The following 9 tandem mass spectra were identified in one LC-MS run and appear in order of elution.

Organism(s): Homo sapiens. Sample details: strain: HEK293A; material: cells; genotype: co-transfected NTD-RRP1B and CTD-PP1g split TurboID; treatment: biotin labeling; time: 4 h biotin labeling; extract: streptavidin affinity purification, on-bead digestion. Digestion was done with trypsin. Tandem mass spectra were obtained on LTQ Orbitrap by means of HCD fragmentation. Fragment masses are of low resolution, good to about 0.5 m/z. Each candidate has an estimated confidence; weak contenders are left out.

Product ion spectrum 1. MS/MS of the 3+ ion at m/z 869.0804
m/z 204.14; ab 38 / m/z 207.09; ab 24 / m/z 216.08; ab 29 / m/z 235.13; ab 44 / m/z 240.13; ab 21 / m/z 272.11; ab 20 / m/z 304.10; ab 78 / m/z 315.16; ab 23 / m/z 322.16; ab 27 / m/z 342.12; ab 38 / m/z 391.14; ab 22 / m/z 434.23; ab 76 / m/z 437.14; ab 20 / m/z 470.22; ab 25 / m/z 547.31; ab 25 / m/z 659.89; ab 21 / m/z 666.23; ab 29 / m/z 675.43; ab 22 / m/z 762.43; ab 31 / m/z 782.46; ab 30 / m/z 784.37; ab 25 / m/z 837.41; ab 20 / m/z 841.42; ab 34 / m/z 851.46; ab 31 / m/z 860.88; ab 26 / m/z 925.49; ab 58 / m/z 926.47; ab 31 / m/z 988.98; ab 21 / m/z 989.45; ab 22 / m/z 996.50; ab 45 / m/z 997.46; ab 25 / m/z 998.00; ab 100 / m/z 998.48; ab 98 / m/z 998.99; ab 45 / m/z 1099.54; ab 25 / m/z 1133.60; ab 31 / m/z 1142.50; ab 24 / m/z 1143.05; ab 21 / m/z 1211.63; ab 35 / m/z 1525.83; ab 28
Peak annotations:
204.14	y2
304.10	b3-H2O
315.16	y3-H2O
322.16	b3
391.14	b4-H2O
434.23	y4
547.31	y5
675.43	y6
762.43	y7
925.49	y8
926.47	y8 13C
988.98	y18-H2O++
996.50	y9
997.46	y9 13C
998.00	y18++
1142.50	y21++
1211.63	y11
1525.83	y14
ID: SSFSSDPDEKAQDSKAYSKITEGK [fairly confident]
Modifications: none; Elemental formula: C110H173N29O44; Bond coverage: 11 of 23; Source protein: Proliferation marker protein Ki-67 (MKI67, P46013)

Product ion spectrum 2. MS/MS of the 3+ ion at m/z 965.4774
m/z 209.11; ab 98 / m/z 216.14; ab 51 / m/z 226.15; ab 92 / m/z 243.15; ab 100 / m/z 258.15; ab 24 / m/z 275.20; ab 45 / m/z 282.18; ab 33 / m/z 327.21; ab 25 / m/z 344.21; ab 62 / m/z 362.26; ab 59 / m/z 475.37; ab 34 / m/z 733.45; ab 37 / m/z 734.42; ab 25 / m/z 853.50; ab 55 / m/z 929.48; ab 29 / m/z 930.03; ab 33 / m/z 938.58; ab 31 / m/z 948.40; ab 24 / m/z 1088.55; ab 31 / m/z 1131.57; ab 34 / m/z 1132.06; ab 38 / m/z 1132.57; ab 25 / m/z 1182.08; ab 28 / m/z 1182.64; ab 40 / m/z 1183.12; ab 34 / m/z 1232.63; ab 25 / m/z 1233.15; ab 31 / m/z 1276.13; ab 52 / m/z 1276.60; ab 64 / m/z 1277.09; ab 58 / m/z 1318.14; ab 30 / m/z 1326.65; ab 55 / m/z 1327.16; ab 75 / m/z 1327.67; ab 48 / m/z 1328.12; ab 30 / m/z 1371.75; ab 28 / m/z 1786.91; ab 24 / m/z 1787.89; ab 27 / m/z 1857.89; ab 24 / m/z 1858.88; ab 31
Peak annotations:
216.14	b4++
226.15	b2-NH3
243.15	b2
275.20	y2
327.21	b3-NH3
344.21	b3
362.26	y3
475.37	y4
733.45	y6
929.48	y17++ or y8-H2O
938.58	b9
1131.57	y21++
1182.08	y22++
1232.63	y23++
1276.60	y24++
1326.65	y25++
1371.75	y12
1786.91	y16
1787.89	y16 13C
1857.89	y17
1858.88	y17 13C
ID: NKTSTTSSMVASAEQPRGNVDEELSKK [confident]
Modifications: none; Elemental formula: C117H200N36O47S; Bond coverage: 13 of 26; Source protein: Protein phosphatase inhibitor 2 (PPP1R2, P41236)

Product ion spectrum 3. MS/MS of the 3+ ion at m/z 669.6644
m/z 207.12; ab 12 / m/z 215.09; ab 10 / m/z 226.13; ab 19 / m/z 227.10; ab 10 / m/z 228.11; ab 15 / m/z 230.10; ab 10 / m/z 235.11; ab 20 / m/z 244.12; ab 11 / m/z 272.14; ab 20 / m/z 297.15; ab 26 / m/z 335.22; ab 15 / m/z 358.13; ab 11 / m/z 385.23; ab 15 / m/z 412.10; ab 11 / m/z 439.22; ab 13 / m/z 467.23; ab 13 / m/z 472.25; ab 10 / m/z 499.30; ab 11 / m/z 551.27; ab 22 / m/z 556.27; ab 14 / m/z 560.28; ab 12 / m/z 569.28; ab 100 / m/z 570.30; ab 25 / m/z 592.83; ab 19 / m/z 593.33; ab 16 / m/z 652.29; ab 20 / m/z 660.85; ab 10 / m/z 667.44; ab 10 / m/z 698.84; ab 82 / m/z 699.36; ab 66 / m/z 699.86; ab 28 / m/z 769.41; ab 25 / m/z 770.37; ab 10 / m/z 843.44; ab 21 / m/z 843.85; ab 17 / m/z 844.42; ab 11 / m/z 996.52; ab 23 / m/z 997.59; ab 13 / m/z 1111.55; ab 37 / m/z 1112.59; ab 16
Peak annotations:
335.22	y5++
592.83	y10++
660.85	b13-H2O++
698.84	y12++
843.44	y15++
ID: SSFSSDPDESEGIPLKRR [fairly confident]
Modifications: none; Elemental formula: C84H135N25O32; Bond coverage: 4 of 17; Source protein: Isoform Short of Proliferation marker protein Ki-67 (MKI67, P46013-2)

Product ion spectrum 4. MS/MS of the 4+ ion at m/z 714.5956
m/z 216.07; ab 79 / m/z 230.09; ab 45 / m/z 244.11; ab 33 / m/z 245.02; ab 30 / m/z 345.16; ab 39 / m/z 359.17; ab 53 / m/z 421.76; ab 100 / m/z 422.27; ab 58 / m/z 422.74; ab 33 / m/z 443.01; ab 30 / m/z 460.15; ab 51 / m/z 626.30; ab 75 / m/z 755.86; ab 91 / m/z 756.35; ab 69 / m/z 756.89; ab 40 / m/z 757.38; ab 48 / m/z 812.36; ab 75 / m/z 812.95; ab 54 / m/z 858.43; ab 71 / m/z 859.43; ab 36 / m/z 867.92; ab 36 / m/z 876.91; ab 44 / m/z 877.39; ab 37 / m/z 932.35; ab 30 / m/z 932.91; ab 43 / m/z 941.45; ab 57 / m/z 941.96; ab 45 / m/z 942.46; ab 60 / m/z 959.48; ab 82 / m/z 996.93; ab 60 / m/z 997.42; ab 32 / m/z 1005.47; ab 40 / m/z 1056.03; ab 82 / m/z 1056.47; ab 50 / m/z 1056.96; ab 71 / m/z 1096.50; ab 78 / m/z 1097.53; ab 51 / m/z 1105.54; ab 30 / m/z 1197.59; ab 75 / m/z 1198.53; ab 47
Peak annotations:
626.30	y6
755.86	y15++
757.38	y7
812.36	y16++
858.43	y8
859.43	y8 13C
876.91	y17++
941.45	y18++
959.48	y9
1005.47	y19++
1056.03	y20++
1096.50	y10
1097.53	y10 13C
1105.54	y21++
1197.59	y11
1198.53	y11 13C
ID: SVTNEDVTQEELGGAKTHTTMSGVAHR [confident]
Modifications: none; Elemental formula: C116H191N37O45S; Bond coverage: 13 of 26; Source protein: Propionyl-CoA carboxylase beta chain, mitochondrial (PCCB, P05166)

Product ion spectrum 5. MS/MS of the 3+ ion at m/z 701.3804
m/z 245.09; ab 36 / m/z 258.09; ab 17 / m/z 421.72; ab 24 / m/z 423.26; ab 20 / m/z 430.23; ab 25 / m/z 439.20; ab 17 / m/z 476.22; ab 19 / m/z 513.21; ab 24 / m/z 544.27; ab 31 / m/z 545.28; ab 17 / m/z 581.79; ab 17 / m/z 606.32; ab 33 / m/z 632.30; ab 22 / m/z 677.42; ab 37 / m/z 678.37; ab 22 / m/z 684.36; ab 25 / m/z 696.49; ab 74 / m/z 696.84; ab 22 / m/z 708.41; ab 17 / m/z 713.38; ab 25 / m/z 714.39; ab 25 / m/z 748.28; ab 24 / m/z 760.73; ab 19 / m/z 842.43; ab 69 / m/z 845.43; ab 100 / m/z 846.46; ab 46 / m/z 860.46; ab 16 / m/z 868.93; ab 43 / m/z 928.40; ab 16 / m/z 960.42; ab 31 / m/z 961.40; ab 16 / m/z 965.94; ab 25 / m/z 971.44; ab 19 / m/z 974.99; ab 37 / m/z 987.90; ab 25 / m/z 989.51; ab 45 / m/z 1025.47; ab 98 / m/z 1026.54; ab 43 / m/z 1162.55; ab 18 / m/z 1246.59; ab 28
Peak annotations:
245.09	y2-NH3
423.26	y9++
476.22	b4
606.32	y6
632.30	a6
677.42	y7
748.28	y8
842.43	b16++
845.43	y9
846.46	y9 13C
960.42	y10
961.40	y10 13C
ID: AFKESPKQILDPAASVTGSR [fairly confident]
Modifications: none; Elemental formula: C92H152N26O30; Bond coverage: 7 of 19; Source protein: Proliferation marker protein Ki-67 (MKI67, P46013)

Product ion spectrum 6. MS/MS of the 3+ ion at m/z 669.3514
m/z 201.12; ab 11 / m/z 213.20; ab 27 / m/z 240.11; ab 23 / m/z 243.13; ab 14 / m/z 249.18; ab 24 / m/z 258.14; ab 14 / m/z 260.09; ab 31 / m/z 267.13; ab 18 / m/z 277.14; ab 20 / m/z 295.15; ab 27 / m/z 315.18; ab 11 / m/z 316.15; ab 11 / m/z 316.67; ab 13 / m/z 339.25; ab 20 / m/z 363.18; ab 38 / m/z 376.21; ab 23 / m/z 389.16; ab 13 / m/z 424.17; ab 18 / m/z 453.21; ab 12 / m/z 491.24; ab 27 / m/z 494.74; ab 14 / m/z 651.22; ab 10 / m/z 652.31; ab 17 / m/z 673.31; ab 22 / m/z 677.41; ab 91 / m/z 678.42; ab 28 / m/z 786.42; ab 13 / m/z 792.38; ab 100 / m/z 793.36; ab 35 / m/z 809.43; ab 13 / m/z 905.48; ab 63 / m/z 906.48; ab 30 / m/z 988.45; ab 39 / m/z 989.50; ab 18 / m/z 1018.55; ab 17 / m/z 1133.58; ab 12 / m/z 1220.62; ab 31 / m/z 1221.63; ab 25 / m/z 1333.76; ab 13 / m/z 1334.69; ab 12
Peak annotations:
243.13	b2-NH3
260.09	b2
339.25	y5++
363.18	y3
389.16	b3
453.21	y7++
491.24	y4
494.74	b9++
673.31	b6
677.41	y5
678.42	y5 13C
786.42	b7
792.38	y6
793.36	y6 13C
809.43	y14++
905.48	y7
906.48	y7 13C
988.45	b9
989.50	b9 13C
1018.55	y8
1133.58	y9
1220.62	y10
1221.63	y10 13C
1333.76	y11
1334.69	y11 13C
ID: MQEKGVISDILDWKTSR [confident]
Modifications: none; Elemental formula: C87H144N24O28S; Bond coverage: 11 of 16; Source protein: Acetyl-CoA carboxylase 1 (ACACA, Q13085)

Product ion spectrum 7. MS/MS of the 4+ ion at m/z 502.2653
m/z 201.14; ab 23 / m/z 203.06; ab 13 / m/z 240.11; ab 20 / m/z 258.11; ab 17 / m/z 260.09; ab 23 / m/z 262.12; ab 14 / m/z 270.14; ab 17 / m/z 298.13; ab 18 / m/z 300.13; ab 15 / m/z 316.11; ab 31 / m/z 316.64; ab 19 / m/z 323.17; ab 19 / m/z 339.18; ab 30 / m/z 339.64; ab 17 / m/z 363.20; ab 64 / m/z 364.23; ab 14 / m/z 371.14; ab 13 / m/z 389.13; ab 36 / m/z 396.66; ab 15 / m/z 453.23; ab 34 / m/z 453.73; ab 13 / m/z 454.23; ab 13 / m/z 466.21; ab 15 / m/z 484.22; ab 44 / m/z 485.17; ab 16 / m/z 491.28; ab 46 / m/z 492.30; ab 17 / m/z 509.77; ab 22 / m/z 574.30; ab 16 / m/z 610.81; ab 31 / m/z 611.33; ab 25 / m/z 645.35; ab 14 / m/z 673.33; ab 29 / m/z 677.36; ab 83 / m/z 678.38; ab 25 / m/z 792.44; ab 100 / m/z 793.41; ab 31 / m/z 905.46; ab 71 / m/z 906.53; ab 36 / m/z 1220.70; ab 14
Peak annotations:
260.09	b2
262.12	y2
339.18	y5++
363.20	y3
364.23	y3 13C
371.14	b3-H2O
389.13	b3
396.66	y6++
453.23	y7++
491.28	y4
492.30	y4 13C
509.77	y8++
574.30	b5
610.81	y10++
645.35	a6
673.33	b6
677.36	y5
678.38	y5 13C
792.44	y6
793.41	y6 13C
905.46	y7
906.53	y7 13C
1220.70	y10
ID: MQEKGVISDILDWKTSR [confident]
Modifications: none; Elemental formula: C87H144N24O28S; Bond coverage: 12 of 16; Source protein: Acetyl-CoA carboxylase 1 (ACACA, Q13085)

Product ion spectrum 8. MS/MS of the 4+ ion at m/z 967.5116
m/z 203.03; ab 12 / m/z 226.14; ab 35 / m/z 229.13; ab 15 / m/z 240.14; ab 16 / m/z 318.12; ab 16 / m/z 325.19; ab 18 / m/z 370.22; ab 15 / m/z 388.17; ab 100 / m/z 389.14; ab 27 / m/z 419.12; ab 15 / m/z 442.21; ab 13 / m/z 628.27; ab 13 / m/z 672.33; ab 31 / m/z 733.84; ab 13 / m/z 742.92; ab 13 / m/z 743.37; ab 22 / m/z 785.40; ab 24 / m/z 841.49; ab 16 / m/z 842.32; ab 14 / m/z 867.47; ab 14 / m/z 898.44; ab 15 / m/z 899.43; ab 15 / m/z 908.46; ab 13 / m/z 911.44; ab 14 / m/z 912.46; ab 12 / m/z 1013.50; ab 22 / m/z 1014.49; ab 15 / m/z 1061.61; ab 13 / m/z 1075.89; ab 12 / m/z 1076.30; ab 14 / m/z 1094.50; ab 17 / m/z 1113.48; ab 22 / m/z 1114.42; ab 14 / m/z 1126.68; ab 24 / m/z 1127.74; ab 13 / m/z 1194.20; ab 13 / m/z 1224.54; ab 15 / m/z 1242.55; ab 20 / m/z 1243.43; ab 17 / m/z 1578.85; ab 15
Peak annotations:
203.03	b2
318.12	b3
370.22	y4-H2O
388.17	y4
389.14	y4 13C
419.12	b4
672.33	y7
742.92	b14++
785.40	y8
898.44	y9
911.44	b9
1013.50	y10
1014.49	y10 13C
1094.50	b20++
1113.48	b11
1114.42	b11 13C
1126.68	y11
1127.74	y11 13C
1224.54	b12-H2O
1242.55	b12
1243.43	b12 13C
1578.85	y15
ID: AMDTPKPAVSDEKNINTFVETPVQKLDLLGNLPGSK [fairly confident]
Modifications: none; Elemental formula: C170H280N44O56S; Bond coverage: 15 of 35; Source protein: Proliferation marker protein Ki-67 (MKI67, P46013)

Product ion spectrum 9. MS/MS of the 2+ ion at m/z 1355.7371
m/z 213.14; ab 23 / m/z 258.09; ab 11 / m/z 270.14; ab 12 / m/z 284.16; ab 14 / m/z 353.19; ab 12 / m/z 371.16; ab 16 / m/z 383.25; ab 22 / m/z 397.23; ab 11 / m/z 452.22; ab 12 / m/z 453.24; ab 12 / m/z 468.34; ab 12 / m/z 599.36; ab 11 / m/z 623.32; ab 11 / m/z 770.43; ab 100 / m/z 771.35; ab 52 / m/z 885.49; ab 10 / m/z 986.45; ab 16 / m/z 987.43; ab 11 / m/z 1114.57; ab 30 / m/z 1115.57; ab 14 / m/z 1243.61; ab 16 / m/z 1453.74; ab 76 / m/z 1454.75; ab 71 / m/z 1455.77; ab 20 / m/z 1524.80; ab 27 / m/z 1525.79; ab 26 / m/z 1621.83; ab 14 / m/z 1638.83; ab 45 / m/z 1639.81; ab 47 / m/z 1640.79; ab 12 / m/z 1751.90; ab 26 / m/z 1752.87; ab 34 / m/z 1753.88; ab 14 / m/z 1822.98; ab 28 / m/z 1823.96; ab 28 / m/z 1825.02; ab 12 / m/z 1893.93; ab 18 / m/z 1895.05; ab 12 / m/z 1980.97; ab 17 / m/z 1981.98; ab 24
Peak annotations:
213.14	b2
383.25	b4
453.24	y3
468.34	a5
623.32	y5
770.43	y6
771.35	y6 13C
885.49	y7
986.45	y8
987.43	y8 13C
1114.57	y9
1115.57	y9 13C
1243.61	y10
1453.74	y12
1454.75	y12 13C
1524.80	y13
1525.79	y13 13C
1621.83	y14-NH3
1638.83	y14
1639.81	y14 13C
1751.90	y15
1752.87	y15 13C
1822.98	y16
1823.96	y16 13C
1893.93	y17
1895.05	y17 13C
1980.97	y18
1981.98	y18 13C
ID: LVLGLSFSAALNAPIEKTDFGIFRM [confident]
Modifications: none; Elemental formula: C126H200N30O34S; Bond coverage: 16 of 24; Source protein: Methylcrotonoyl-CoA carboxylase beta chain, mitochondrial (MCCC2, Q9HCC0)